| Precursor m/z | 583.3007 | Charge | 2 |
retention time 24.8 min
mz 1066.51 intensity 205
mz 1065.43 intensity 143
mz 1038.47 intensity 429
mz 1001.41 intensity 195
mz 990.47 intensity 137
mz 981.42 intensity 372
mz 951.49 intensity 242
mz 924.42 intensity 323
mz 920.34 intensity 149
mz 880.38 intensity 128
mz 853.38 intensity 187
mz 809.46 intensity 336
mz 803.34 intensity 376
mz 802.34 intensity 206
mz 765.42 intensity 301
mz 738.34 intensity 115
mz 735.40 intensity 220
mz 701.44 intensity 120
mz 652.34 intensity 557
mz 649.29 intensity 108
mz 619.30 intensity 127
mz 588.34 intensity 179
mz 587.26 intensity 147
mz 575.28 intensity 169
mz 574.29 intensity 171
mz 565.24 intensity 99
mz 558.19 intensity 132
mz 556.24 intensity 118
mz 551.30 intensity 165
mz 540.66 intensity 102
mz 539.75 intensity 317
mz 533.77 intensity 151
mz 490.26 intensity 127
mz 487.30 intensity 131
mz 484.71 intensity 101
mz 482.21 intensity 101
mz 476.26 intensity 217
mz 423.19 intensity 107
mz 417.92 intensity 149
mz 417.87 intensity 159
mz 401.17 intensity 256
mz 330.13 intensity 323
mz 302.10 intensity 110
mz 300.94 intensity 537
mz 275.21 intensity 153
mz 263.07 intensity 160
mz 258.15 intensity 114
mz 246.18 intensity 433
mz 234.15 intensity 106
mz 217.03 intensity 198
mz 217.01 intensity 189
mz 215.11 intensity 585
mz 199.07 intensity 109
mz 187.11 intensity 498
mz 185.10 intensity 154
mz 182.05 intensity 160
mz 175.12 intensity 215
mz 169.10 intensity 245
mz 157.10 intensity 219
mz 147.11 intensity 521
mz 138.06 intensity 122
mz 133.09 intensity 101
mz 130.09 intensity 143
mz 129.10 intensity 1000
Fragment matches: 147.11 [y1+ +K]; 275.21 [y2+ +K]; 551.30 [y4+ +EM(+15.99)]; 652.34 [y5+ +T]; 765.42 [y6+ +I]; 951.49 [y8+ +DA]; 476.26 [y8++]; 1066.51 [y9+ +D]; 533.77 [y9++]; 215.11 [b2+ +VD]; 330.13 [b3+ +D]; 401.17 [b4+ +A]; 129.10 [y1-H2O+]; 130.09 [y1-NH3+]; 588.34 [y5-CH4SO+]; 187.11 [a2+]; 574.29 [precursor-H2O++]; 302.10 [int DDA]
Candidate: VDDAITEM(+15.99)KK
Posterior probability: 99%
Chemical formula: C48H84N12O19S | Mass error: +14.7 ppm | Intensity explained: 40% | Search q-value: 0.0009 | Residues the ladder does not order: E7-M8

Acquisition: Sample conditions: material: bacterial cells; medium: meat simulation medium; time: exponential growth phase. The enzyme used for digestion was trypsin. Fragment spectra were generated by HCD and measured on Q Exactive HF-X.